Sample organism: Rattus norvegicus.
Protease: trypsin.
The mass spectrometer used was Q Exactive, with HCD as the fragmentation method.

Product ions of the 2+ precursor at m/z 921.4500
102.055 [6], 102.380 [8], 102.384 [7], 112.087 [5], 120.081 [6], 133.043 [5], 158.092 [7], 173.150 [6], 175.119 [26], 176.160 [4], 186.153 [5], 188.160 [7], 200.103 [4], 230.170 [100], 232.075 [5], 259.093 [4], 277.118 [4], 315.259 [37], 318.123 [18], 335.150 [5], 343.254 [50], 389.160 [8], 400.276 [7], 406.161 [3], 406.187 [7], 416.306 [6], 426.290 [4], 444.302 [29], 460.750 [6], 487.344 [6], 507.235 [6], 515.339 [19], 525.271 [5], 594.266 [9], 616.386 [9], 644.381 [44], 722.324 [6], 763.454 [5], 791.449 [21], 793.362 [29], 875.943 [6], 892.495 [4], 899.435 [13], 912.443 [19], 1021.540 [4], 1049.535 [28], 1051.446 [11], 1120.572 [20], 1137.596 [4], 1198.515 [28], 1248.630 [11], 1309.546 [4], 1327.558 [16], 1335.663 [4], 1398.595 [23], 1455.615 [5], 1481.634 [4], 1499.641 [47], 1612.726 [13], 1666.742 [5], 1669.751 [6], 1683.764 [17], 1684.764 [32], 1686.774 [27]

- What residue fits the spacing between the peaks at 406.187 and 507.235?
  The residue matching the gap of 101.048 is threonine (T), residue mass 101.048.

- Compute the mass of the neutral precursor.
  The value is 1840.885 Da, the product of (m/z − 1.00728) and 2.

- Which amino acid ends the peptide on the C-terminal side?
  Arginine (R).

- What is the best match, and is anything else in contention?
  [TMT6plex]-LTAEFEEAQSTAC[Carbamidomethyl]R (confident, 99%)

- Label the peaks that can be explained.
  175.119 -> y1+; 335.150 -> y2+; 406.187 -> y3+; 507.235 -> y4+; 594.266 -> y5+; 722.324 -> y6+; 793.362 -> y7+; 1051.446 -> y9+; 1198.515 -> y10+; 1327.558 -> y11+; 1398.595 -> y12+; 1499.641 -> y13+; 343.254 -> b1+; 444.302 -> b2+; 515.339 -> b3+; 644.381 -> b4+; 791.449 -> b5+; 1049.535 -> b7+; 1120.572 -> b8+; 1248.630 -> b9+; 1335.663 -> b10+; 158.092 -> y1-NH3+; 318.123 -> y2-NH3+; 389.160 -> y3-NH3+; 1309.546 -> y11-H2O+; 1481.634 -> y13-H2O+; 426.290 -> b2-H2O+; 315.259 -> a1+; 416.306 -> a2+; 487.344 -> a3+; 616.386 -> a4+; 763.454 -> a5+; 1021.540 -> a7+; 912.443 -> prec-H2O++; 200.103 -> internal AQ; 232.075 -> internal AC[Carbamidomethyl]; 259.093 -> internal EE; 277.118 -> internal EF; 406.161 -> internal EFE; 102.055 -> imm E; 112.087 -> imm R-NH3; 120.081 -> imm F; 133.043 -> imm C(cam); 230.170 -> intact tag

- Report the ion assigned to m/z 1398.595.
  m/z 1398.595 is identified as y12+, representing the last 12 residues (AEFEEAQSTACR), charge 1+.

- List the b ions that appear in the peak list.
  b1, b2, b3, b4, b5, b7, b8, b9 and b10.